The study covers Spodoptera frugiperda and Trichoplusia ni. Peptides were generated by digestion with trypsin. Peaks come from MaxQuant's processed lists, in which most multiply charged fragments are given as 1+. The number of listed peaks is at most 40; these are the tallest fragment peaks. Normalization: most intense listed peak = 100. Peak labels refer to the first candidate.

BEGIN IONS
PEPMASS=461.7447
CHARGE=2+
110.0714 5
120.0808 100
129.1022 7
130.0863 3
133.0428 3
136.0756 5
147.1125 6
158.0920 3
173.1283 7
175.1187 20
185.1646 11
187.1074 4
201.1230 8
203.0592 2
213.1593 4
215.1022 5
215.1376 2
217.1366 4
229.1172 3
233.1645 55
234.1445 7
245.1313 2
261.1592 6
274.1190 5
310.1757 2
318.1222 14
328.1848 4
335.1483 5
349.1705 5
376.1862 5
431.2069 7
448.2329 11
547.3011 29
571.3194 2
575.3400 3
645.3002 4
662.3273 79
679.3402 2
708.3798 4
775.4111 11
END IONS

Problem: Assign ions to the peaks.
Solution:
175.1187  y1
335.1483  y2
448.2329  y3
547.3011  y4
662.3273  y5
775.4111  y6
261.1592  b2
376.1862  b3
158.0920  y1-NH3
318.1222  y2-NH3
431.2069  y3-NH3
645.3002  y5-NH3
233.1645  a2
185.1646  internal-VL-CO
187.1074  internal-DV-CO
201.1230  internal-ID-CO
213.1593  internal-VL
215.1022  internal-DV
229.1172  internal-ID
274.1190  internal-LC(+57.02)
328.1848  internal-IDV
120.0808  imm F
133.0428  imm C(cam)

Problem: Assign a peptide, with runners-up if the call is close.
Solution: FIDVLC(+57.02)R (high, 99%)

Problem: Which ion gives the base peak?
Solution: It is imm F at m/z 120.0808: the immonium ion of phenylalanine.